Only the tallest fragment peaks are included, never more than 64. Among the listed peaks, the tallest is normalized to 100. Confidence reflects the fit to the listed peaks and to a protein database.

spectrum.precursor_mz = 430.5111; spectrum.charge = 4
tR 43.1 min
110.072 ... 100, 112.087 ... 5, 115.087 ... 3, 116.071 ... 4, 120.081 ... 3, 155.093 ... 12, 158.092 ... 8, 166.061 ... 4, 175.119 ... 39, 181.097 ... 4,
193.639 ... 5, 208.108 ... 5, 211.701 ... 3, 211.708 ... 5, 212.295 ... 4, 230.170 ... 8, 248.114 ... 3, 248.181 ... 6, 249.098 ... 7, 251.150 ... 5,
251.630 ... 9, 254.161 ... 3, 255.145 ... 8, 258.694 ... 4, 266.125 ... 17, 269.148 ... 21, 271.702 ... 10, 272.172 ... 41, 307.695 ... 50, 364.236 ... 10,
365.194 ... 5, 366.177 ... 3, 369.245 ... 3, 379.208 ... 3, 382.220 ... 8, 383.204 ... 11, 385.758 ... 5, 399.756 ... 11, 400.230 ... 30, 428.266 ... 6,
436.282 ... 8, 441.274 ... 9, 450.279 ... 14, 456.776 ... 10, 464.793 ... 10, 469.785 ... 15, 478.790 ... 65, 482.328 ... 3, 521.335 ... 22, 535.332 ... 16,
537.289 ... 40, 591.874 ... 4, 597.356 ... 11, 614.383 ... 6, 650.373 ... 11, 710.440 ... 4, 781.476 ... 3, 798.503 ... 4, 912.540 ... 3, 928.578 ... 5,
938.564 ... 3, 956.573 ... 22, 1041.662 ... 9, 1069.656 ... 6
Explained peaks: 110.072 is imm(H), 112.087 is imm(R-NH3), 158.092 is y1-NH3, 175.119 is y1, 193.639 is b1²⁺, 230.170 is whole tag, 251.150 is internal-LH, 254.161 is y2-H2O, 255.145 is y2-NH3, 266.125 is internal-HQ, 269.148 is y4²⁺, 272.172 is y2, 307.695 is b3²⁺, 364.236 is b4²⁺, 379.208 is internal-LHQ, 382.220 is y3-H2O, 383.204 is y3-NH3, 399.756 is b5²⁺, 400.230 is y3, 441.274 is b6-H2O²⁺, 450.279 is b6²⁺, 469.785 is b7-H2O²⁺, 478.790 is b7²⁺, 482.328 is b2-NH3, 535.332 is b8²⁺, 537.289 is y4, 591.874 is b9²⁺, 597.356 is b3-NH3, 614.383 is b3, 650.373 is y5, 710.440 is b4-NH3, 781.476 is b5-NH3, 798.503 is b5, 928.578 is a7, 938.564 is b7-H2O, 956.573 is b7, 1041.662 is a8, 1069.656 is b8
Sequence: (tmt)-RLDLATGLLHQPR (confidence 0.99)
Chemical formula: C73[13C]4H132N23[15N]O20
Calculated monoisotopic mass: 1718.0154 Da
Precursor mass error: -0.1 ppm
Share of listed intensity explained: 80%
Bonds covered: 11 of 12

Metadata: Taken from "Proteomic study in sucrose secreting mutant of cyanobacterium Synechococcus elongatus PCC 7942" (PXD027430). Species sampled: Synechococcus elongatus PCC 7942 = FACHB-805. Enzymatic digestion was performed using trypsin. The instrument was Q Exactive HF.